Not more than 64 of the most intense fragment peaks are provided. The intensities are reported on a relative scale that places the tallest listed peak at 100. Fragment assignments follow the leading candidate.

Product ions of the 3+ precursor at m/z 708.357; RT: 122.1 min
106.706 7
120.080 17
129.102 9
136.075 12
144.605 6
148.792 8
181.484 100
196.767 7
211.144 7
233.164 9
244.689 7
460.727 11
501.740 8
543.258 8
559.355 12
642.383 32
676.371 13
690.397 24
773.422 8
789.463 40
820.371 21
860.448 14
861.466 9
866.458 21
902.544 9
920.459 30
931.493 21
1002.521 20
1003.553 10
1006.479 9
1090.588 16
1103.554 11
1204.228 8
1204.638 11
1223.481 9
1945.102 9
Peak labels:
- 129.102: y1-H2O
- 642.383: y6
- 773.422: y7
- 820.371: b8
- 860.448: y8
- 931.493: y9
- 1002.521: y10
- 1204.638: y12
Sequence: C[Carbamidomethyl]ASMISGLVTTAASMPVDIAK [0.90]
Elemental formula: C89H155N23O30S3 | Calculated monoisotopic mass: 2122.0472 Da | Explained intensity: 24% | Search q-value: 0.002 | Taxon: Homo sapiens | Order not shown by the fragments: C1-L8, P16-K21

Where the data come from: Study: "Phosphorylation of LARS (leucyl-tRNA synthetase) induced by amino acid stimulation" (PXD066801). The sample derives from Homo sapiens. Experimental condition: strain: HEK293T; material: cells; genotype: overexpression of FLAG-tagged LARS; extract: anti-FLAG affinity purification, in-gel digest of LARS band. Protease for the digest: trypsin. Note that the instrument was Orbitrap Eclipse.